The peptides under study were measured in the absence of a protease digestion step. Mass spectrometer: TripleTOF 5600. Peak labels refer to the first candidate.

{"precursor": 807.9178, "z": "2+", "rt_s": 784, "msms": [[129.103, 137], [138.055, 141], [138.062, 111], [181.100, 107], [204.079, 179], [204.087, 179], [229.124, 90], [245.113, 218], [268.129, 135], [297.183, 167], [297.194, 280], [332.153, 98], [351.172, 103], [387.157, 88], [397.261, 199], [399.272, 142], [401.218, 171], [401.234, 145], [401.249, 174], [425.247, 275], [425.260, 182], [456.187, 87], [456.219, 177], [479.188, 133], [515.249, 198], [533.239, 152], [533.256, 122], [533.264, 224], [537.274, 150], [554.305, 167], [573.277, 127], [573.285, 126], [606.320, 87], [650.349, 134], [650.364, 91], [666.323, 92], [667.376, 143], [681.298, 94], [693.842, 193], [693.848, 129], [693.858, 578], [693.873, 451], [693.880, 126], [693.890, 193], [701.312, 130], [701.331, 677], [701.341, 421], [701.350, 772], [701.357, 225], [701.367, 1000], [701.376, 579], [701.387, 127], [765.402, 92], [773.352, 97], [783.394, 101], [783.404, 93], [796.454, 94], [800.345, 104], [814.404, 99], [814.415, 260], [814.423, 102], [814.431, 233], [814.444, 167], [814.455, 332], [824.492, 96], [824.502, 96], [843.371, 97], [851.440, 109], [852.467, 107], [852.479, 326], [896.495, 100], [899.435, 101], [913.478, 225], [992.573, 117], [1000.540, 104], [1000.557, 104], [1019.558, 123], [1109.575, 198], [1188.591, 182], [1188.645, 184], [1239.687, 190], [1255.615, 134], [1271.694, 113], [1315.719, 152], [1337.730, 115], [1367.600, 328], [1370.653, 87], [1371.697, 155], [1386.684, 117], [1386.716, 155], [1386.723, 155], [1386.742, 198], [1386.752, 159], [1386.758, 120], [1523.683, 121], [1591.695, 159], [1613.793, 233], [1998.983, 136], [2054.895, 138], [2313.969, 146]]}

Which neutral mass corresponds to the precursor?
1613.821 Da, the result of (m/z minus 1.00728) times 2.

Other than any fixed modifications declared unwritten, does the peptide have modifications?
No, none.

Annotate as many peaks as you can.
533.256 (y4) | 701.350 (y6) | 814.431 (y7) | 913.478 (y8) | 1000.540 (y9) | 1188.591 (y11) | 1386.716 (y13) | 693.858 (y13++) | 229.124 (b2) | 387.157 (y3-H2O) | 515.249 (y4-H2O) | 783.394 (b8-H2O) | 896.495 (b9-H2O)

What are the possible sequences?
EVPTSTSVLPAKQEE
Match confidence: 99%